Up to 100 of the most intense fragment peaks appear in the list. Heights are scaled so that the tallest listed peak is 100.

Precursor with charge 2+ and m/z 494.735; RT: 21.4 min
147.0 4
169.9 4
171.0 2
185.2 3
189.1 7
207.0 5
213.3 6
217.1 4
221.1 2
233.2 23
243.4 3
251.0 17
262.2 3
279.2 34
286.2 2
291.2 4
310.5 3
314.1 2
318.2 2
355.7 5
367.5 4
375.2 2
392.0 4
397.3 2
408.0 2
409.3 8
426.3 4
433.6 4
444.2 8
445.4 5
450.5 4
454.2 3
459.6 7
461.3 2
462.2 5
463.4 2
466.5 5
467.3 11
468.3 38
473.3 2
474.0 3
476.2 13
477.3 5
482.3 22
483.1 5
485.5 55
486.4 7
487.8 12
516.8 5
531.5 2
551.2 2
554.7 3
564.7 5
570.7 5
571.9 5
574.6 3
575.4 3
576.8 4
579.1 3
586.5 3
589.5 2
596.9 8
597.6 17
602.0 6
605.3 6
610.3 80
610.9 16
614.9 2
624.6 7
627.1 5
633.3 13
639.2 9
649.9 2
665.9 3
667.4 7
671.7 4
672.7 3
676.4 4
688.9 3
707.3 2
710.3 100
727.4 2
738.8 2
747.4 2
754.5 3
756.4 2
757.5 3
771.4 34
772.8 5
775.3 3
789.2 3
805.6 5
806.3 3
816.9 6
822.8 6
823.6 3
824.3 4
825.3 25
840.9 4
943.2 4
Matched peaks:
251.0	a2
279.2	b2
397.3	y3
468.3	y4
485.5	prec-H2O 2+
710.3	y6
824.3	b7-H2O
825.3	y7
Candidate: YDLEASYK [0.99]
Molecular formula: C45H65N9O16 | Calculated monoisotopic mass: 987.4549 Da | Bonds covered: 4 of 7 | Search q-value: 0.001 | Protein match: Endo-1,4-beta-xylanase A (xynA1_1, A0A136WID8) | Order not fixed by the main ion series: L3-E4, S6-K8

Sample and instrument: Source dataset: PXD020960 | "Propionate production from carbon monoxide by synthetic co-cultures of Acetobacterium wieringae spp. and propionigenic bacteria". Species listed for the study: Acetobacterium wieringae and Anaerotignum neopropionicum DSM 3847. Conditions of this sample: strain: Acetobacterium wieringae strain JM + Anaerotignum neopropionicum DSM 3847; material: cell pellet; treatment: carbon monoxide with 20 mM acetate; medium: basal medium with 1 mM formate, 0.1 g/L yeast extract, 20 mM acetate, CO/N2/CO2 (50:30:20) headspace; time: day 15; extract: SDS lysate, in-gel trypsin digest; fraction: gel slice 1. Protease for the digest: trypsin. MS instrument: LTQ Orbitrap | fragmentation: CID. Fragment tolerance: 0.5 m/z.